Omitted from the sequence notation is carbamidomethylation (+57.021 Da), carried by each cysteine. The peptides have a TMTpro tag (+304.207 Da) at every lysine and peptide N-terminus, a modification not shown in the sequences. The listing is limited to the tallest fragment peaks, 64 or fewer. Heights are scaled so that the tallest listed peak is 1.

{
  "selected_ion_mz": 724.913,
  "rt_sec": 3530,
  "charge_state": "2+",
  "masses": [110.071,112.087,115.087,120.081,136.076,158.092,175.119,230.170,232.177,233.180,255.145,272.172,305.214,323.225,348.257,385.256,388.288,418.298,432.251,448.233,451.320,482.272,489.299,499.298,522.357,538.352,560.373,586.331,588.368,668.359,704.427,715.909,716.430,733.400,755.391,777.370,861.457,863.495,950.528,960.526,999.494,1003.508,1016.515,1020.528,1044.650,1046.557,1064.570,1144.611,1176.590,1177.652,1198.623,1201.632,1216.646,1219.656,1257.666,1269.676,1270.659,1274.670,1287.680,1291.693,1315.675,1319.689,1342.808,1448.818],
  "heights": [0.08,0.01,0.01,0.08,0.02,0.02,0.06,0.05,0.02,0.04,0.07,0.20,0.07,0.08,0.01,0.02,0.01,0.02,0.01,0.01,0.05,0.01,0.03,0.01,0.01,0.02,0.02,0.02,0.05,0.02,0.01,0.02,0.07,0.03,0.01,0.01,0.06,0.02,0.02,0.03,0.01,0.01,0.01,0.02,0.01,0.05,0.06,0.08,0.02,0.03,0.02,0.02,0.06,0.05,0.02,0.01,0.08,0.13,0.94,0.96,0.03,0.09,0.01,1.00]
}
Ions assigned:
prec: 1448.818
y2: 272.172
immonium F: 120.081
b4: 716.430
y2-NH3: 255.145
whole tag: 305.214
y1: 175.119
b7: 1064.570
y7: 861.457
b7-H2O: 1046.557
b3: 588.368
b2: 489.299
y6: 733.400
y8: 960.526
b8: 1177.652
a3: 560.373
b5: 863.495
y5: 586.331
prec-H2O 2+: 715.909
b6: 950.528
y3: 385.256
y1-NH3: 158.092
y4-NH3: 482.272
immonium R-NH3: 112.087
y4: 499.298
Best hit: PSVQFSNLPR [very high, 99%]
Chemical formula: C59[13C]7H106N16[15N]2O18; Calculated monoisotopic mass: 1447.8108 Da; Explained intensity: 40%; Backbone bonds with an ion: 8 of 9; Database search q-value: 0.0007; Taxon: Rattus norvegicus; Measured neutral mass: 1447.811 Da; Stretches of unproven order: P1-S2

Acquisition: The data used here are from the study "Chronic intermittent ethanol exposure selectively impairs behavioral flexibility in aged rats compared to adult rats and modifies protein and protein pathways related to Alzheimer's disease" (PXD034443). The sample under study is from Rattus norvegicus. The sample: material: hippocampus; time: aged (70 weeks old at start); tmt mix: ethanol gavage and water gavage rats; fraction: 8. The peptides come from proteins digested with trypsin. Instrument = Q Exactive HF.